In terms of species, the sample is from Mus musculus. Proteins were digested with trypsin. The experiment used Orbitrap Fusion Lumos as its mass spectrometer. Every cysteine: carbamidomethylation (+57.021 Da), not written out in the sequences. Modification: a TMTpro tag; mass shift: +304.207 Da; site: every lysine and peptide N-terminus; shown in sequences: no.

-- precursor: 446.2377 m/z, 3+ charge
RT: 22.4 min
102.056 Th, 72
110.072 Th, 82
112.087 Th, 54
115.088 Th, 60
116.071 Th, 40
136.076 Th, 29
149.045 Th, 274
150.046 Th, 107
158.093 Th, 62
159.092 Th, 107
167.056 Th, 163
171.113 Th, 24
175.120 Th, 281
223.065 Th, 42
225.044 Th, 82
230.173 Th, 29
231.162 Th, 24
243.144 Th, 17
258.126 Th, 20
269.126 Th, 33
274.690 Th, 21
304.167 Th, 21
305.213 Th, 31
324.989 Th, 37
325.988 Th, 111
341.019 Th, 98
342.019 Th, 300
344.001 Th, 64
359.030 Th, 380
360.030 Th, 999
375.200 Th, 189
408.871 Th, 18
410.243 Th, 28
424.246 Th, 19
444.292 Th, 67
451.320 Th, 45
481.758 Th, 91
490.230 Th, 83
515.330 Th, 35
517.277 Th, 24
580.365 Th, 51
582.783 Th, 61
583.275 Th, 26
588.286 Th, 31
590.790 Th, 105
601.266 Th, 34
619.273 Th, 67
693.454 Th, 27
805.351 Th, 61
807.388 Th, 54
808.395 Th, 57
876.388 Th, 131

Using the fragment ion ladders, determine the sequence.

Taking the precursor at m/z 446.2377 with its charge of 3+, we get a neutral mass of 1335.691 Da.

y series, reading in from the C-terminus, initial value water plus a proton (19.018):
y1 175.120: +156.102 = R
y2 304.167: +129.047 = E
y3 375.200: +71.033 = A
y4 490.230: +115.030 = D
y5 619.273: +129.043 = E
y6 805.351: +186.078 = W
y7 876.388: +71.037 = A
Step from the final y ion to the whole peptide (MH+): 460.31 = R with the terminal +304.21

The peptide RAWEDAER is the match, with a theoretical mass of 1335.686 Da.

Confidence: 0.99
Peak identities: imm(E) = 102.056; imm(R-NH3) = 112.087; y(1)-NH3 = 158.093; imm(W) = 159.092; y(1) = 175.120; b(1) 2+ = 231.162; y(2) = 304.167; y(3) = 375.200; b(4) 2+ = 424.246; b(5) 2+ = 481.758; y(4) = 490.230; b(2)-NH3 = 515.330; b(6) 2+ = 517.277; y(5)-H2O = 601.266; y(5) = 619.273; y(6) = 805.351; y(7) = 876.388